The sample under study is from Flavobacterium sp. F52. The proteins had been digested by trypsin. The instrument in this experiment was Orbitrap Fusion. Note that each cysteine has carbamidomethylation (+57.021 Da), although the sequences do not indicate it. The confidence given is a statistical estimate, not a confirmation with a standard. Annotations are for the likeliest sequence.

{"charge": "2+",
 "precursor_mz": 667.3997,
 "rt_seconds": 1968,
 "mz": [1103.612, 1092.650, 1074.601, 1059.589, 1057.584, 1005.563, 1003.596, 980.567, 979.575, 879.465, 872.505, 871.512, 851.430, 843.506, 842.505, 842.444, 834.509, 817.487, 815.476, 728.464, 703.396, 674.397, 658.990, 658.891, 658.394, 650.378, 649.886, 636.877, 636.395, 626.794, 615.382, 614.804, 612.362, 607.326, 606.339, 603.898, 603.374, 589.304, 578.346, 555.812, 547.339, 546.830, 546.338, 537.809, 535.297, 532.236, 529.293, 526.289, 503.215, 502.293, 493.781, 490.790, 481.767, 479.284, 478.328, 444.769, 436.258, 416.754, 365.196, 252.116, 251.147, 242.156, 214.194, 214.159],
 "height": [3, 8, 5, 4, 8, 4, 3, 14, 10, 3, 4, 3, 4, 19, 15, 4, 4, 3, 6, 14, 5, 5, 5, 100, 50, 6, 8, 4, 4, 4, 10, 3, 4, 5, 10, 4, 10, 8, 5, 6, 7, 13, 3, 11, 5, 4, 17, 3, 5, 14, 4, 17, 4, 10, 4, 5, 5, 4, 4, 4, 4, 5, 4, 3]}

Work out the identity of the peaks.
m/z 658.891: p-NH3^2+
m/z 658.394: p-H2O^2+
m/z 529.293: b10-NH3^2+
m/z 842.505: y8
m/z 728.464: y7
m/z 502.293: y5
m/z 546.830: y10^2+
m/z 537.809: b10^2+
m/z 979.575: y9
m/z 603.374: y11^2+
m/z 615.382: y6
m/z 606.339: b5
m/z 1092.650: y10
m/z 1057.584: b10-NH3
m/z 589.304: b5-NH3
m/z 815.476: b7-NH3
m/z 1074.601: b10
m/z 436.258: b8-H2O^2+
m/z 365.196: internal LHN
m/z 493.781: b9-NH3^2+
m/z 416.754: b7^2+
m/z 481.767: y9-NH3^2+
m/z 872.505: b8-NH3
m/z 871.512: b8-H2O
m/z 214.159: a2

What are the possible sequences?
QLLHNLIGNALK [99%]

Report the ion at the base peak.
The peak at m/z 658.891 is assigned to p-NH3^2+, which represents the whole peptide after loss of ammonia.